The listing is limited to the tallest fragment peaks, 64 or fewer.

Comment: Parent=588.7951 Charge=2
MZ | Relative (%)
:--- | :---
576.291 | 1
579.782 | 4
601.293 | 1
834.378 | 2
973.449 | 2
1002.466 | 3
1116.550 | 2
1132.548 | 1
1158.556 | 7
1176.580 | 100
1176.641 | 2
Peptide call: SVREEYTHR
Match probability: 90%
Also possible: nothing close
Share of listed intensity explained: 90%
Cleavages seen: 3 of 8
Precursor neutral mass: 1175.576 Da
Matched peaks:
* 576.291 = y4
* 834.378 = y6 +EE
* 601.293 = b5
* 1002.466 = b8 +YTH
* 973.449 = y7-17
* 579.782 = prec-18(2+)
* 1176.580 = prec

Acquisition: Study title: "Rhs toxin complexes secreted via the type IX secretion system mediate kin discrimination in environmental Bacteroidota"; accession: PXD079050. Organism(s): Chryseobacterium nematophagum. Experimental condition: material: culture supernatant (secreted proteins); time: overnight culture; extract: TCA precipitation. Digestion of the proteins employed trypsin. Spectrometer: timsTOF HT.